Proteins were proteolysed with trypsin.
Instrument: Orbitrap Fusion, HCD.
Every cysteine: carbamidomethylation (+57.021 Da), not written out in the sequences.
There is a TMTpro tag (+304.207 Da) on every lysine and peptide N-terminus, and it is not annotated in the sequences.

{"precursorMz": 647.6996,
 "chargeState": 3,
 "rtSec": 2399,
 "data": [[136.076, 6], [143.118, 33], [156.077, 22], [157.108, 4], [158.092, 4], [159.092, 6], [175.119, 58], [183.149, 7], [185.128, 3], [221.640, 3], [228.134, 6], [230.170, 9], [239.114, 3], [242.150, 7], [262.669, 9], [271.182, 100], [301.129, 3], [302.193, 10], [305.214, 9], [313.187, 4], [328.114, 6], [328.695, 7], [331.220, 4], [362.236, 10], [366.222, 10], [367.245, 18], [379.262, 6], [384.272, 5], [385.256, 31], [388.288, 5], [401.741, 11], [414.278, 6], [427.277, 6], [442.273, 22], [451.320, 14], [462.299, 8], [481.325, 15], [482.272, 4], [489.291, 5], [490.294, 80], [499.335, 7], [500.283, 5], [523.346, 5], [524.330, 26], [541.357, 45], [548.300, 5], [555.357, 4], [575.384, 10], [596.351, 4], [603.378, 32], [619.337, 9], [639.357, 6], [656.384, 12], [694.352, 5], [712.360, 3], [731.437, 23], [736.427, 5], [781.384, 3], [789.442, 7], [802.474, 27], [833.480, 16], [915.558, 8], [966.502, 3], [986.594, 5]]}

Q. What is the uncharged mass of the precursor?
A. By the relation M = (m/z − 1.00728) × 3, M is 1940.077 Da.

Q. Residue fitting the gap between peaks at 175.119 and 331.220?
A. Measured gap 156.101 versus residue mass 156.101: a match to arginine (R).

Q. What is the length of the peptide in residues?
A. The peptide has 15 residues.

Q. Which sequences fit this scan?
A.
* GQIQALASPDDPIRR 99%

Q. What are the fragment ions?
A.
- 175.119: y1
- 331.220: y2
- 541.357: y4
- 271.182: y4 2+
- 656.384: y5
- 328.695: y5 2+
- 362.236: b1
- 490.294: b2
- 603.378: b3
- 731.437: b4
- 802.474: b5
- 915.558: b6
- 986.594: b7
- 157.108: y1-H2O
- 158.092: y1-NH3
- 427.277: y3-NH3
- 523.346: y4-H2O
- 524.330: y4-NH3
- 262.669: y4-NH3 2+
- 639.357: y5-NH3
- 462.299: a2
- 575.384: a3
- 185.128: int. AL
- 242.150: int. QI
- 313.187: int. IQA
- 328.114: int. PDD
- 367.245: int. PIR
- 482.272: int. DPIR
- 694.352: int. PDDPIR
- 305.214: tag ion

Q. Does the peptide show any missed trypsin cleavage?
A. The peptide has 1, after R14.

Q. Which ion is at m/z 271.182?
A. The peak at m/z 271.182 is y4 2+: the last 4 residues (PIRR), charge 2+.

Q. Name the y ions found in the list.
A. y1, y2, y4 and y5.